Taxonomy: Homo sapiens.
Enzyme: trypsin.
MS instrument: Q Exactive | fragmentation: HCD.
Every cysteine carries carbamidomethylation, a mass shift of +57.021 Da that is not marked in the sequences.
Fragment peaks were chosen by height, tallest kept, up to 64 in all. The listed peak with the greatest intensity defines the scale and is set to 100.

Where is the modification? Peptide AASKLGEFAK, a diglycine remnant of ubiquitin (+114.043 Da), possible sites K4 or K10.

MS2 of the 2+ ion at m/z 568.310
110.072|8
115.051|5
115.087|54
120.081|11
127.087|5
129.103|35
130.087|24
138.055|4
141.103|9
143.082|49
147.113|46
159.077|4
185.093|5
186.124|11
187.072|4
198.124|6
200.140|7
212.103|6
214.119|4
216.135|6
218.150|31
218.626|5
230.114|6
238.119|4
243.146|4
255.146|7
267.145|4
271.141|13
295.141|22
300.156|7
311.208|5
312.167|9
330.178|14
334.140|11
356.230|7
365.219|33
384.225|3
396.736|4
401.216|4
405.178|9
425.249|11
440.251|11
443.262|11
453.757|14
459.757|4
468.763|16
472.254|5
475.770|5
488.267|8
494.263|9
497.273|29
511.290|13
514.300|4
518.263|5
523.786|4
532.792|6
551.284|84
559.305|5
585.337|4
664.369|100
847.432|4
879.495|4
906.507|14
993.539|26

Compatible with y1 at 147.113, y5 at 551.284 and y6 at 664.369: K4. Not compatible: K10. Assigned site K4: AASK[GG]LGEFAK.

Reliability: very high
Labelled peaks:
| m/z | ion |
|---|---|
| 115.087 | a2 |
| 120.081 | Imm-F |
| 129.103 | y1-18 |
| 130.087 | y1-17 |
| 143.082 | b2 |
| 147.113 | y1 |
| 159.077 | int. AS |
| 187.072 | int. GE |
| 200.140 | y2-18 |
| 212.103 | b3-18 |
| 218.150 | y2 |
| 230.114 | b3 |
| 300.156 | int. LGE |
| 312.167 | int. SK[GG]-18 |
| 330.178 | int. SK[GG] |
| 334.140 | int. GEF |
| 356.230 | int. K[GG]L |
| 365.219 | y3 |
| 401.216 | int. ASK[GG] |
| 405.178 | int. GEFA |
| 425.249 | int. SK[GG]L-18 |
| 443.262 | int. SK[GG]L |
| 453.757 | y7^2 |
| 472.254 | b4 |
| 488.267 | y8-18^2 |
| 494.263 | y4 |
| 497.273 | y8^2 |
| 514.300 | int. ASK[GG]L |
| 523.786 | y9-18^2 |
| 532.792 | y9^2 |
| 551.284 | y5 |
| 559.305 | precursor-18^2 |
| 585.337 | b5 |
| 664.369 | y6 |
| 906.507 | y7 |
| 993.539 | y8 |